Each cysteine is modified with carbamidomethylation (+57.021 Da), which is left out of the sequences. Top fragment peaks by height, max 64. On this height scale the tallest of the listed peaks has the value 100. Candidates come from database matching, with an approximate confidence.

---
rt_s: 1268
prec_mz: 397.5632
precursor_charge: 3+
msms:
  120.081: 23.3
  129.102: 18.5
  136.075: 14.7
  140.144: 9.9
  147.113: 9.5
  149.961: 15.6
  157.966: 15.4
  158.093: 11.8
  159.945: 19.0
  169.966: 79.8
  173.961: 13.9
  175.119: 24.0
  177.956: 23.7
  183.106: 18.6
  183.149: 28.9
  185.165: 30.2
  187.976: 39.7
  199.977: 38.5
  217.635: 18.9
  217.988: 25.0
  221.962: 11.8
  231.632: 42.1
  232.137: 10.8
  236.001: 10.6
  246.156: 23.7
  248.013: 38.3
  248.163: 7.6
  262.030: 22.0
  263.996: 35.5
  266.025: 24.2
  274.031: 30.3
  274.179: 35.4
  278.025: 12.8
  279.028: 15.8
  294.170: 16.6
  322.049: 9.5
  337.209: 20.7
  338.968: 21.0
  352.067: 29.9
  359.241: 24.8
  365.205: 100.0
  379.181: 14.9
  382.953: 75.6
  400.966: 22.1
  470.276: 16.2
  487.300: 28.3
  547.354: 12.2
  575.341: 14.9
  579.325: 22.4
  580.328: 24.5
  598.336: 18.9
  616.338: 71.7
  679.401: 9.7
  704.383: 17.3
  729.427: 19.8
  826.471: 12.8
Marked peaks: {"y1+": 175.12, "y2+": 246.16, "y3+": 359.24, "y4+": 487.30, "y5+": 616.34, "y6+": 729.43, "y7+": 826.47, "b2+": 294.17, "b3+": 365.21, "b3++": 183.11, "b4++": 231.63, "b5+": 575.34, "b6+": 704.38, "y1-NH3+": 158.09, "y4-NH3+": 470.28, "y5-H2O+": 598.34, "a3+": 337.21}
Leading candidate: RHAPIEQLAR (confidence 99%)
Monoisotopic mass: 1189.6680 Da
Explained intensity: 34%
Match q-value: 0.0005
Measured neutral mass: 1189.668 Da

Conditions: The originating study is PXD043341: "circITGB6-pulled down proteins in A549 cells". The sample comes from Homo sapiens. The sample: strain: A549; material: cell lysate pull-down eluate. Proteins were digested with trypsin. Fragment spectra were generated by HCD and measured on Q Exactive.